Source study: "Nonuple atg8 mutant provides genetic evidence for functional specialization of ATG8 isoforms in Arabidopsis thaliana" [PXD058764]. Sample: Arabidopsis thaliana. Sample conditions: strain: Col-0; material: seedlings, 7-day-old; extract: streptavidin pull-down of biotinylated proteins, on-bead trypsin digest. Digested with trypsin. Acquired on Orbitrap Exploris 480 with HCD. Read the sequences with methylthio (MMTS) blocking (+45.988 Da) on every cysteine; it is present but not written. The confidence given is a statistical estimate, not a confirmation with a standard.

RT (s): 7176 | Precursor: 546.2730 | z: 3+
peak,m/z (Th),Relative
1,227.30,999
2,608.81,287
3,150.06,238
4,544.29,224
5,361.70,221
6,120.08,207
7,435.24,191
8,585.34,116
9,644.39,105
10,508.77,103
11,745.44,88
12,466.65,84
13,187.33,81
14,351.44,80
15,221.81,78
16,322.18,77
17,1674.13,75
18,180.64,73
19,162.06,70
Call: RSLLDHFFAELGTM
Posterior probability: 0.90
Elemental formula: C74H113N19O21S | Theoretical neutral mass: 1635.8079 Da | Precursor error: -6.6 ppm | Share of listed intensity explained: 47% | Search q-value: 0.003 | Precursor neutral mass: 1635.797 Da | Peptide ends: one end was not made by the enzyme
Assigned peaks: 120.08 (imm F), 150.06 (y1), 361.70 (b6²⁺), 435.24 (b7²⁺), 508.77 (b8²⁺), 544.29 (b9²⁺), 585.34 (b5), 608.81 (b10²⁺)